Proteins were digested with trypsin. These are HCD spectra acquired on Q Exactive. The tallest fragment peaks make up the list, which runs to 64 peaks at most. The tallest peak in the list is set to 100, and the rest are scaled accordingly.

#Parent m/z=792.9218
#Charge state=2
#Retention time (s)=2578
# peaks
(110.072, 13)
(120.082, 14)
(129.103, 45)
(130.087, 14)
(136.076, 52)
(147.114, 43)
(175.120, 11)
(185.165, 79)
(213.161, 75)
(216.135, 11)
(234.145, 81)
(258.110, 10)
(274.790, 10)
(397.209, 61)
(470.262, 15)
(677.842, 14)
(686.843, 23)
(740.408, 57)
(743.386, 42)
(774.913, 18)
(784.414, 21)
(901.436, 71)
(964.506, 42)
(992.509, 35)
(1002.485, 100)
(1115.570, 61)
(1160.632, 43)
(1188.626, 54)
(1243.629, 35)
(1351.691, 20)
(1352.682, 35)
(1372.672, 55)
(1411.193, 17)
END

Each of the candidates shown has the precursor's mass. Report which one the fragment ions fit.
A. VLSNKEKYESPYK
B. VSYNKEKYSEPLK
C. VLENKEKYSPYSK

C

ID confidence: near certain
Peak annotations: 147.11 = y1 | 234.15 = y2 | 397.21 = y3 | 1243.63 = y10 | 1372.67 = y11 | 686.84 = y11^2 | 743.39 = y12^2 | 213.16 = b2 | 1188.63 = b10 | 1351.69 = b11 | 129.10 = y1-H2O | 130.09 = y1-NH3 | 216.14 = y2-H2O | 677.84 = y11-H2O^2 | 185.17 = a2 | 1160.63 = a10 | 784.41 = precursor-NH3^2 | 136.08 = Imm-Y